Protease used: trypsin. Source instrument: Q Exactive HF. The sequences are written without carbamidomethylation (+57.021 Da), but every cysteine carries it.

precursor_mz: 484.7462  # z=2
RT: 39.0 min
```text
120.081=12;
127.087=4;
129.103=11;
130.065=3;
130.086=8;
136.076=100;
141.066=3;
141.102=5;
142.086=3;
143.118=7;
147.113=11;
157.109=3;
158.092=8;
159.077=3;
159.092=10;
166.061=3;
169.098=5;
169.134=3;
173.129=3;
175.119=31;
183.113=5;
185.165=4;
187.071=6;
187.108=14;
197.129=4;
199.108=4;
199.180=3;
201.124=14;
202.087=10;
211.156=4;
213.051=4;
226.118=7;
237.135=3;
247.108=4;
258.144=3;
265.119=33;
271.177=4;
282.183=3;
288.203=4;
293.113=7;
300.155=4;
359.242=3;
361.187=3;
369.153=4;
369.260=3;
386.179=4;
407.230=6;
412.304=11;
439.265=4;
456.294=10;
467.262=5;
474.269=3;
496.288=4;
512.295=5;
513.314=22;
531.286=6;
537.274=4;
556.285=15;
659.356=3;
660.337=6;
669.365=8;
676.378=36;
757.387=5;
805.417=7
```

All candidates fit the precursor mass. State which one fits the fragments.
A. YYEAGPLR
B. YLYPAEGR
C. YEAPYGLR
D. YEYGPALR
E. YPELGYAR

YEYGPALR, option D. b and y ions matched to peaks: 4 for A, 4 for B, 5 for C, 8 for D and 2 for E.

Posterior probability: 0.99
Peak annotations: 175.119 y1 +R | 288.203 y2 +L | 359.242 y3 +A | 456.294 y4 +P | 513.314 y5 +G | 676.378 y6 +Y | 805.417 y7 +E | 293.113 b2 +YE | 157.109 y1-H2O | 158.092 y1-NH3 | 271.177 y2-NH3 | 439.265 y4-NH3 | 496.288 y5-NH3 | 659.356 y6-NH3 | 265.119 a2 | 141.102 int(PA-CO) | 169.098 int(PA) | 226.118 int(GPA) | 282.183 int(PAL) | 136.076 Imm-Y